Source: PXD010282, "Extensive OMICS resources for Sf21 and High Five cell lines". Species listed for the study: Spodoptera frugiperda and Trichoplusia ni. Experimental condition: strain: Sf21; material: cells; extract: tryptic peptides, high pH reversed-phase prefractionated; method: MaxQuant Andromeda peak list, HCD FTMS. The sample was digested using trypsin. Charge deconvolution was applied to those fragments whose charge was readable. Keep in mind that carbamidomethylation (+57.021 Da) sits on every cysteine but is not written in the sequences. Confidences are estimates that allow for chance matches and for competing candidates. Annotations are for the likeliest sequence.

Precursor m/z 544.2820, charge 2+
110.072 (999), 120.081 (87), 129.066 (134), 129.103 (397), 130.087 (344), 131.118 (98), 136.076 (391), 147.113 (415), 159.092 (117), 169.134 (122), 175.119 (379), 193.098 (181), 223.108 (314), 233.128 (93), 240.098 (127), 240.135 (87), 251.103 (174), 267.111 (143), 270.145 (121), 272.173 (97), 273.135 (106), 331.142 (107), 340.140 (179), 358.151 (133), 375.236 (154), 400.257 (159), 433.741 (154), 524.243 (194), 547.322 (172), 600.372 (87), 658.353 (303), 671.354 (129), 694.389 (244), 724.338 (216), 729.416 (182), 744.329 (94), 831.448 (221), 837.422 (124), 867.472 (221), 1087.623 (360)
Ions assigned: {"110.072": "imm. H", "147.113": "y1", "129.103": "y1-H2O", "136.076": "imm. Y", "130.087": "y1-NH3", "729.416": "y7", "193.098": "a2", "340.140": "b3-H2O", "400.257": "y4", "433.741": "y8²⁺", "358.151": "b3", "744.329": "b7", "600.372": "y6"}
Proposed peptide: GYHESIGPVK picked at isotope +1
Posterior probability: 0.90
Modifications: none
Calculated monoisotopic mass: 1085.5506 Da
Share of listed intensity explained: 44%
Cleavages seen: 6 of 9
Neutral mass: 1086.549 Da (M+1 peak)